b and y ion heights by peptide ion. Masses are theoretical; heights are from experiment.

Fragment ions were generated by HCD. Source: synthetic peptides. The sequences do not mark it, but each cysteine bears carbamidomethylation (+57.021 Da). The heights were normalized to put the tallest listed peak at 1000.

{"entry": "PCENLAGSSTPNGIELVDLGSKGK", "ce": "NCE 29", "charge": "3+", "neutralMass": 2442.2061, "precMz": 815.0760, "peaks": [[147.11, 48, "y_1"], [204.13, 143, "y_2"], [258.09, 349, "b_2"], [295.19, 16, "y_6 2+"], [332.23, 95, "y_3"], [387.13, 286, "b_3"], [419.26, 79, "y_4"], [458.78, 79, "y_9 2+"], [476.28, 349, "y_5"], [501.18, 270, "b_4"], [523.30, 48, "y_10 2+"], [579.84, 48, "y_11 2+"], [589.37, 460, "y_6"], [608.35, 95, "y_12 2+"], [614.26, 460, "b_5"], [665.37, 63, "y_13 2+"], [685.30, 381, "b_6"], [704.39, 635, "y_7"], [713.90, 1000, "y_14 2+"], [742.32, 111, "b_7"], [764.42, 95, "y_15 2+"], [803.46, 556, "y_8"], [807.94, 63, "y_16 2+"], [829.35, 127, "b_8"], [851.45, 48, "y_17 2+"], [879.97, 254, "y_18 2+"], [915.48, 286, "y_19 2+"], [916.55, 476, "y_9"], [972.03, 79, "y_20 2+"], [1017.43, 286, "b_10"], [1029.05, 79, "y_21 2+"], [1045.59, 1000, "y_10"], [1093.57, 63, "y_22 2+"], [1158.67, 95, "y_11"], [1215.69, 222, "y_12"], [1228.53, 48, "b_12"], [1285.55, 127, "b_13"], [1329.74, 111, "y_13"], [1426.79, 476, "y_14"], [1758.92, 16, "y_18"]]}

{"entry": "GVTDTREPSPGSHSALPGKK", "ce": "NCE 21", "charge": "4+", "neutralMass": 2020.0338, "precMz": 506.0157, "peaks": [[157.10, 110, "b_2"], [258.14, 20, "b_3"], [360.20, 10, "y_11 3+"], [421.57, 10, "y_13 3+"], [472.23, 10, "b_9 2+"], [539.80, 50, "y_11 2+"], [550.30, 60, "y_16 3+"], [588.64, 100, "y_17 3+"], [622.32, 1000, "y_18 3+"], [631.85, 20, "y_13 2+"]]}

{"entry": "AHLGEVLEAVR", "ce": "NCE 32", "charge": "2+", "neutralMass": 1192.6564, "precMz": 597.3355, "peaks": [[175.12, 80, "y_1"], [209.10, 1000, "b_2"], [274.19, 10, "y_2"], [322.19, 300, "b_3"], [345.22, 60, "y_3"], [379.21, 20, "b_4"], [474.27, 30, "y_4"], [508.25, 40, "b_5"], [561.82, 210, "y_10 2+"], [587.35, 70, "y_5"], [607.32, 20, "b_6"], [686.42, 110, "y_6"], [815.46, 70, "y_7"], [849.45, 20, "b_8"], [872.48, 710, "y_8"], [985.57, 780, "y_9"]]}

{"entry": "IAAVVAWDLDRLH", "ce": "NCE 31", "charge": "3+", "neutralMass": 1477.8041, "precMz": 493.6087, "peaks": [[156.08, 1000, "y_1"], [185.13, 680, "b_2"], [256.17, 330, "b_3"], [269.16, 70, "y_2"], [355.23, 40, "b_4"], [384.70, 20, "y_6 2+"], [425.26, 150, "y_3"], [454.30, 20, "b_5"], [477.74, 290, "y_7 2+"], [513.26, 400, "y_8 2+"], [540.29, 180, "y_4"], [562.80, 420, "y_9 2+"], [612.33, 150, "y_10 2+"], [647.85, 250, "y_11 2+"], [653.37, 340, "y_5"], [683.37, 190, "y_12 2+"], [768.40, 590, "y_6"], [954.48, 560, "y_7"], [1025.52, 580, "y_8"], [1124.58, 190, "y_9"], [1210.66, 30, "b_11"]]}

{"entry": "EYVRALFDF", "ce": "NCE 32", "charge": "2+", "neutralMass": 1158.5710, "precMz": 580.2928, "peaks": [[166.09, 1000, "y_1"], [281.11, 630, "y_2"], [293.11, 90, "b_2"], [428.18, 40, "y_3"], [548.28, 80, "b_4"], [619.32, 110, "b_5"], [732.40, 400, "b_6"], [768.40, 180, "y_6"], [867.47, 360, "y_7"], [879.47, 460, "b_7"], [994.50, 750, "b_8"], [1030.54, 50, "y_8"]]}

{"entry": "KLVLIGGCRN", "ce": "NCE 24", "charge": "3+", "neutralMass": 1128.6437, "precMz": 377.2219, "peaks": [[133.06, 20, "y_1"], [225.10, 40, "y_3 2+"], [242.19, 30, "b_2"], [253.61, 100, "y_4 2+"], [282.12, 160, "y_5 2+"], [289.16, 40, "y_2"], [312.73, 20, "b_6 2+"], [338.66, 40, "y_6 2+"], [341.25, 90, "b_3"], [449.19, 150, "y_3"], [454.34, 900, "b_4"], [506.21, 170, "y_4"], [563.24, 1000, "y_5"], [567.42, 90, "b_5"], [624.44, 10, "b_6"], [676.32, 30, "y_6"]]}

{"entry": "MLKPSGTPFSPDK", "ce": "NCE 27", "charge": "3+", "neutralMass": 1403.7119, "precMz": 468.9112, "peaks": [[147.11, 80, "y_1"], [245.13, 120, "b_2"], [262.14, 20, "y_2"], [345.68, 1000, "y_6 2+"], [358.19, 70, "b_7 2+"], [359.19, 190, "y_3"], [373.23, 10, "b_3"], [396.20, 20, "y_7 2+"], [406.72, 30, "b_8 2+"], [446.22, 250, "y_4"], [516.75, 70, "y_10 2+"], [572.30, 50, "b_11 2+"], [580.80, 180, "y_11 2+"], [593.29, 240, "y_5"], [614.33, 100, "b_6"], [637.34, 70, "y_12 2+"], [690.35, 680, "y_6"], [715.38, 260, "b_7"], [935.45, 10, "y_9"], [1032.50, 100, "y_10"]]}

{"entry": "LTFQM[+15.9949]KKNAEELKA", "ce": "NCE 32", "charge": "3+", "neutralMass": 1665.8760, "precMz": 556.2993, "peaks": [[215.14, 580, "b_2"], [218.15, 670, "y_2"], [331.23, 260, "y_3"], [447.25, 70, "b_7 2+"], [451.75, 40, "y_8 2+"], [460.28, 100, "y_4"], [490.27, 50, "b_4"], [515.80, 70, "y_9 2+"], [589.32, 450, "y_5"], [604.31, 160, "b_10 2+"], [653.35, 180, "y_11 2+"], [660.36, 210, "y_6"], [668.83, 330, "b_11 2+"], [725.37, 180, "b_12 2+"], [726.88, 1000, "y_12 2+"], [774.40, 210, "y_7"], [777.40, 730, "y_13 2+"], [902.49, 80, "y_8"], [1030.59, 70, "y_9"]]}

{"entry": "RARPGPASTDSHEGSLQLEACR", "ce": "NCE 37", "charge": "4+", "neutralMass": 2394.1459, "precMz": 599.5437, "peaks": [[175.12, 140, "y_1"], [335.15, 70, "y_2"], [406.19, 210, "y_3"], [411.87, 120, "b_12 3+"], [447.75, 60, "b_9 2+"], [454.89, 150, "b_13 3+"], [473.90, 400, "b_14 3+"], [502.91, 140, "b_15 3+"], [505.26, 1000, "b_10 2+"], [535.23, 150, "y_4"], [540.60, 50, "b_16 3+"], [548.78, 750, "b_11 2+"], [583.29, 60, "b_17 3+"], [617.31, 250, "b_12 2+"], [648.31, 350, "y_5"], [650.31, 40, "y_11 2+"], [753.86, 50, "b_15 2+"], [776.37, 370, "y_6"], [874.43, 60, "b_17 2+"], [889.46, 150, "y_7"], [976.49, 110, "y_8"], [1033.51, 340, "y_9"], [1162.55, 150, "y_10"]]}

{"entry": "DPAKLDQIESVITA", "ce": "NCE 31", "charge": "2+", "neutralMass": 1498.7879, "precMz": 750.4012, "peaks": [[191.10, 1000, "y_2"], [213.09, 62, "b_2"], [284.12, 125, "b_3"], [304.19, 238, "y_3"], [384.70, 88, "b_7 2+"], [412.22, 137, "b_4"], [441.24, 137, "b_8 2+"], [505.76, 387, "b_9 2+"], [525.30, 162, "b_5"], [549.28, 475, "b_10 2+"], [598.81, 50, "b_11 2+"], [640.33, 88, "b_6"], [655.35, 25, "b_12 2+"], [705.88, 150, "b_13 2+"], [768.39, 363, "b_7"], [881.47, 312, "b_8"], [1010.52, 188, "b_9"], [1097.55, 363, "b_10"], [1196.62, 600, "b_11"], [1309.70, 200, "b_12"]]}

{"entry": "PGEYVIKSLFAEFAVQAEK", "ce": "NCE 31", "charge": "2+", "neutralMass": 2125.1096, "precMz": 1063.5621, "peaks": [[147.11, 98, "y_1"], [155.08, 82, "b_2"], [276.16, 115, "y_2"], [284.12, 541, "b_3"], [347.19, 262, "y_3"], [447.19, 771, "b_4"], [475.25, 426, "y_4"], [546.26, 1000, "b_5"], [574.32, 197, "y_5"], [645.36, 148, "y_6"], [659.34, 541, "b_6"], [667.85, 33, "b_12 2+"], [741.39, 82, "b_13 2+"], [776.91, 33, "b_14 2+"], [787.43, 279, "b_7"], [792.43, 180, "y_7"], [826.44, 49, "b_15 2+"], [874.47, 131, "b_8"], [921.47, 148, "y_8"], [922.00, 49, "y_16 2+"], [987.55, 180, "b_9"], [992.50, 262, "y_9"], [1134.62, 131, "b_10"], [1139.57, 279, "y_10"], [1205.66, 98, "b_11"], [1252.66, 197, "y_11"], [1334.70, 82, "b_12"], [1339.69, 410, "y_12"], [1467.78, 246, "y_13"], [1552.80, 33, "b_14"], [1580.87, 131, "y_14"]]}

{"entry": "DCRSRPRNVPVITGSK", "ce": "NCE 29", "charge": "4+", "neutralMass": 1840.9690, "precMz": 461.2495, "peaks": [[147.11, 617, "y_1"], [234.14, 149, "y_2"], [291.17, 170, "y_3"], [310.16, 85, "b_7 3+"], [338.15, 128, "b_5 2+"], [348.17, 128, "b_8 3+"], [351.21, 64, "y_7 2+"], [381.19, 149, "b_9 3+"], [392.21, 532, "y_4"], [413.54, 213, "b_10 3+"], [446.57, 638, "b_11 3+"], [470.94, 43, "y_13 3+"], [484.26, 426, "b_12 3+"], [505.30, 404, "y_5"], [517.94, 383, "b_13 3+"], [536.95, 702, "b_14 3+"], [565.96, 1000, "b_15 3+"], [571.29, 64, "b_9 2+"], [584.35, 64, "y_11 2+"], [604.37, 64, "y_6"], [669.35, 340, "b_11 2+"], [701.42, 128, "y_7"], [725.89, 106, "b_12 2+"], [804.92, 85, "b_14 2+"]]}

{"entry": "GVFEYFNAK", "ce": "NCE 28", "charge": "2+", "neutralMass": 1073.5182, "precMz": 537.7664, "peaks": [[147.11, 60, "y_1"], [157.10, 210, "b_2"], [218.15, 50, "y_2"], [304.17, 110, "b_3"], [332.19, 130, "y_3"], [433.21, 40, "b_4"], [459.72, 260, "y_7 2+"], [479.26, 260, "y_4"], [642.32, 1000, "y_5"], [771.37, 630, "y_6"], [918.44, 970, "y_7"]]}

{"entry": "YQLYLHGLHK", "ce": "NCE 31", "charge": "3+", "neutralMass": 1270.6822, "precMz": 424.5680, "peaks": [[147.11, 446, "y_1"], [284.17, 457, "y_2"], [292.13, 609, "b_2"], [296.17, 413, "y_5 2+"], [352.71, 272, "y_6 2+"], [397.26, 109, "y_3"], [405.21, 250, "b_3"], [434.25, 478, "y_7 2+"], [454.28, 826, "y_4"], [490.79, 630, "y_8 2+"], [554.82, 76, "y_9 2+"], [591.34, 1000, "y_5"], [704.42, 685, "y_6"], [867.48, 435, "y_7"], [980.57, 33, "y_8"]]}